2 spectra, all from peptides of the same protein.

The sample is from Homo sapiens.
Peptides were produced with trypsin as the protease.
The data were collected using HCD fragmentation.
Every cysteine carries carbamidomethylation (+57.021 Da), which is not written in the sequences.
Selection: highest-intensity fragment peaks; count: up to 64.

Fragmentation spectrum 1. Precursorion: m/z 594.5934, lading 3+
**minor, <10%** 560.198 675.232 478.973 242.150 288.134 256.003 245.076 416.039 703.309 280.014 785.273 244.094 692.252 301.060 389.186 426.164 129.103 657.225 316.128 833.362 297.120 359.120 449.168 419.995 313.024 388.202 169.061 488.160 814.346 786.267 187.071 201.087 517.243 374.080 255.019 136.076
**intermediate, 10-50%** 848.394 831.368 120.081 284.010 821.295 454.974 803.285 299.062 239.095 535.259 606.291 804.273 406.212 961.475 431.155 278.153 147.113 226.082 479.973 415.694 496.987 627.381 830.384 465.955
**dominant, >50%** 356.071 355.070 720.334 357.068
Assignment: EGFDENEIQNAEQMK
Match probability: 99%
Annotation: y1 (147.113), y2 (278.153), y3 (406.212), y4 (535.259), y5 (606.291), y6 (720.334), y7 (848.394), y8 (961.475), b2 (187.071), b4 (449.168), b6 (692.252), b7 (821.295), y1-H2O (129.103), y3-H2O (388.202), y3-NH3 (389.186), y4-H2O (517.243), y6-NH3 (703.309), y7-H2O (830.384), y7-NH3 (831.368), y7-H2O^2+ (415.694), b2-H2O (169.061), b3-H2O (316.128), b4-H2O (431.155), b5-H2O (560.198), b6-NH3 (675.232), b7-H2O (803.285), b7-NH3 (804.273), int. AE (201.087), int. EN-H2O (226.082), int. IQ (242.150), int. EN (244.094), int. DE (245.076), int. DEN (359.120), int. DENE (488.160), F immonium (120.081)

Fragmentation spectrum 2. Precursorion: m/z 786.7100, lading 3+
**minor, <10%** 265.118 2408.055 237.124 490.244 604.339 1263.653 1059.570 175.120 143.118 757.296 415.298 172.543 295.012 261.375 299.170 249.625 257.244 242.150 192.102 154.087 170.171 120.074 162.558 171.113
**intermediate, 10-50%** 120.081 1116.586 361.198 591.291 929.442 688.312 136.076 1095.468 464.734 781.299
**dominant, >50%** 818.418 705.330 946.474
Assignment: YTSANEDLSNFGLQINTEWR
Match probability: 90%
Annotation: y1 (175.120), y2 (361.198), y3 (490.244), y4 (591.291), y5 (705.330), y6 (818.418), y7 (946.474), y8 (1059.570), y9 (1116.586), y10 (1263.653), b2 (265.118), b7 (781.299), b10 (1095.468), y5-NH3 (688.312), y7-NH3 (929.442), y7-H2O^2+ (464.734), a2 (237.124), int. GL-CO (143.118), int. GL (171.113), int. LQ (242.150), int. GLQ (299.170), F immonium (120.081), Y immonium (136.076)

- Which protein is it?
  Polycystin-2-like protein 2 (PKD2L2, Q9NZM6).

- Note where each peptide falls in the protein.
  YTSANEDLSNFGLQINTEWR (158-177), EGFDENEIQNAEQMK (552-566).

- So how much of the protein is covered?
  The protein has 624 residues and they cover 35 of them (6%).